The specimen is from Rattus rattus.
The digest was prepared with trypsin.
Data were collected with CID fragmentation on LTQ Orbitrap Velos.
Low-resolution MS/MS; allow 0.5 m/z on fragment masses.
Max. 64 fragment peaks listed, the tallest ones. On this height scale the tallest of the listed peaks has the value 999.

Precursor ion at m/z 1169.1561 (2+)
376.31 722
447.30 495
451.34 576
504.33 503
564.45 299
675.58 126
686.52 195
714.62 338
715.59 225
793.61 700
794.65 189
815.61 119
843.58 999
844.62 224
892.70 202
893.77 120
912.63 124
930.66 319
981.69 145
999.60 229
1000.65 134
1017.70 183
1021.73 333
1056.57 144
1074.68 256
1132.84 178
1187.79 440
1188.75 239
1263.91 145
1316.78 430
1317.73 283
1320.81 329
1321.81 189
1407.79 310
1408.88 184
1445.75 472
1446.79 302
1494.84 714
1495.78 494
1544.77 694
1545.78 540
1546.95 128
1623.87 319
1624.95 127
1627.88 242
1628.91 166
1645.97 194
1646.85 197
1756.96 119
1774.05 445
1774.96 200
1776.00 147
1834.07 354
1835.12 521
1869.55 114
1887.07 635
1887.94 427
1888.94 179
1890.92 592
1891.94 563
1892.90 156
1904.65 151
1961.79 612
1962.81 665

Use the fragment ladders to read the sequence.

A precursor at m/z 1169.1561 with charge 2+ means a neutral mass of 2336.298 Da.

y ladder from the C-terminus, baseline water + proton = 19.018:
y1 451.34: +432.32 = K(+304.21)
y2 564.45: +113.11 = L/I
y4 793.61: +229.16 = possibly D + N, or Q + T (order not shown)
y5 892.70: +99.09 = V
y6 1021.73: +129.03 = E
y8 1263.91: +242.18 = possibly E + L/I, or N + Q (order not shown)
y9 1320.81: +56.90 = G
y10 1407.79: +86.98 = S
y11 1494.84: +87.05 = S
y12 1623.87: +129.03 = E
y14 1834.07: +210.20 = possibly L/I + P (order not shown)
y15 1890.92: +56.85 = G
Delta (MH+ - last y): 446.38 = maybe A + A, after taking off the terminal +304.21

Stepping through the b ions from the N-terminus, beginning from a proton (1.007):
b1 376.31: +375.30 = A with the terminal +304.21
b2 447.30: +70.99 = A
b3 504.33: +57.03 = G
b5 714.62: +210.29 = possibly L/I + P (order not shown)
b6 843.58: +128.96 = E
b7 930.66: +87.08 = S
b8 1017.70: +87.04 = S
b9 1074.68: +56.98 = G
b10 1187.79: +113.11 = L/I
b11 1316.78: +128.99 = E
b12 1445.75: +128.97 = E
b13 1544.77: +99.02 = V
b14 1645.97: +101.20 = T
b15 1774.05: +128.08 = Q
b16 1887.07: +113.02 = L/I
Going from the last b ion to the whole peptide (MH+ minus water): 432.22 = K(+304.21)

Combined: [iTRAQ8plex]-AAG{210.29}ESSGLEEVTQLK[iTRAQ8plex]. These steps give only the mass of each gap. I and L are not distinguished.

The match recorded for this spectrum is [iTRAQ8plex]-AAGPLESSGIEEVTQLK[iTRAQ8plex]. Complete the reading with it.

Gap 210.29 -> PL (210.137)
Peptide mass: 2336.305 Da (calculated).

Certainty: 0.99
Labelled peaks: b1+ at 376.31 | b2+ at 447.30 | y1+ at 451.34 | b3+ at 504.33 | y2+ at 564.45 | y3-NH3+ at 675.58 | a5+ at 686.52 | b5+ at 714.62 | y4+ at 793.61 | y4+ isotope at 794.65 | a6+ at 815.61 | b6+ at 843.58 | b6+ isotope at 844.62 | y5+ at 892.70 | y5+ isotope at 893.77 | b7-H2O+ at 912.63 | b7+ at 930.66 | y16++ at 981.69 | b8-H2O+ at 999.60 | b8-H2O+ isotope at 1000.65 | b8+ at 1017.70 | y6+ at 1021.73 | b9-H2O+ at 1056.57 | b9+ at 1074.68 | b10+ at 1187.79 | b10+ isotope at 1188.75 | y8+ at 1263.91 | b11+ at 1316.78 | b11+ isotope at 1317.73 | y9+ at 1320.81 | y9+ isotope at 1321.81 | y10+ at 1407.79 | y10+ isotope at 1408.88 | b12+ at 1445.75 | b12+ isotope at 1446.79 | y11+ at 1494.84 | y11+ isotope at 1495.78 | b13+ at 1544.77 | b13+ isotope at 1545.78 | y12+ at 1623.87 | y12+ isotope at 1624.95 | b14-H2O+ at 1627.88 | b14-H2O+ isotope at 1628.91 | b14+ at 1645.97 | b14+ isotope at 1646.85 | b15-NH3+ at 1756.96 | b15+ at 1774.05 | b15+ isotope at 1774.96 | y14+ at 1834.07 | b16+ at 1887.07 | b16+ isotope at 1887.94 | y15+ at 1890.92 | y15+ isotope at 1891.94